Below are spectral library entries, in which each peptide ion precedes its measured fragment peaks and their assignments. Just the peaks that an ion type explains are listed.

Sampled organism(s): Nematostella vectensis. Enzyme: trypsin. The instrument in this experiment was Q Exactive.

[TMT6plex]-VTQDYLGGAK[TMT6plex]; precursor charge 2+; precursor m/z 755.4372
136.075=13 [Y immonium]  230.170=100 [tag ion]  301.243=18 [a1]  329.238=23 [b1]  376.275=23 [y1]  402.291=9 [a2]  430.285=21 [b2]  447.311=8 [y2]  504.333=10 [y3]  561.354=21 [y4]
673.370=30 [b4]  674.437=10 [y5]  836.435=12 [b5]  837.501=20 [y6]  949.517=12 [b6]  1181.636=15 [y9]
Assignment confidence: 0.99

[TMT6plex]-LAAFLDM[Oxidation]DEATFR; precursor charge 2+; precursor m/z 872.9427
120.081=23 [F immonium]  158.092=8 [y1-NH3]  175.119=38 [y1]  230.169=100 [tag ion]  305.159=11 [y2-NH3]  315.258=27 [a1]  322.186=8 [y2]  343.253=46 [b1]  386.295=7 [a2]  406.207=6 [y3-NH3]
414.290=36 [b2]  485.327=31 [b3]  494.270=16 [y4]  604.402=11 [a4]  623.311=35 [y5]  632.394=22 [b4]  745.479=12 [b5]  821.375=23 [y7-CH4SO]  840.940=17 [p-CH4SO^2]  860.504=22 [b6]
1058.568=10 [b8-CH4SO]  1338.627=9 [y12-CH4SO]
Assignment confidence: 0.99

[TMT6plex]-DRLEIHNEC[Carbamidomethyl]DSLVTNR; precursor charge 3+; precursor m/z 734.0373
110.071=100 [H immonium]  112.087=13 [R-NH3 immonium]  158.092=11 [y1-NH3]  175.119=56 [y1]  230.170=17 [tag ion]  252.108=10 [int(HN)]  272.135=16 [y2-NH3]  345.196=15 [b1]  373.182=12 [y3-NH3]  390.209=19 [y3]
501.296=19 [b2]  689.392=69 [y6]  715.428=24 [a4]  726.396=26 [b4-NH3]  728.031=19 [p-H2O^3]  743.423=82 [b4]  804.417=22 [y7]  828.512=17 [a5]  839.478=22 [b5-NH3]  856.506=27 [b5]
964.449=37 [y8]  965.571=55 [a6]  976.539=13 [b6-NH3]  993.565=58 [b6]  1090.583=11 [b7-NH3]  1093.492=25 [y9]  1107.608=40 [b7]  1207.534=39 [y10]  1208.655=19 [a8]  1236.649=33 [b8]
1344.592=16 [y11]  1511.708=46 [b10]  1580.728=29 [b11-H2O]  1598.740=32 [b11]  1683.826=10 [a12]  1711.821=14 [b12]
Assignment confidence: 0.99

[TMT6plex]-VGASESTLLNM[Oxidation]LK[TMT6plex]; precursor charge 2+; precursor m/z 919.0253
230.169=100 [tag ion]  301.242=31 [a1]  329.237=30 [b1]  376.274=45 [y1]  386.258=12 [b2]  429.301=8 [a3]  457.295=14 [b3]  489.357=17 [y2]  544.325=10 [b4]  572.394=10 [y3-CH4SO]
673.370=17 [b5]  686.437=19 [y4-CH4SO]  760.398=9 [b6]  799.518=17 [y5-CH4SO]  861.445=18 [b7]  912.602=7 [y6-CH4SO]  974.531=21 [b8]  1087.613=20 [b9]  1100.679=9 [y8-CH4SO]  1173.659=7 [a10]
1201.658=14 [b10]  1229.722=6 [y9-CH4SO]  1284.688=8 [b11-CH4SO]  1316.755=9 [y10-CH4SO]  1444.812=25 [y12-CH4SO]
Assignment confidence: 0.99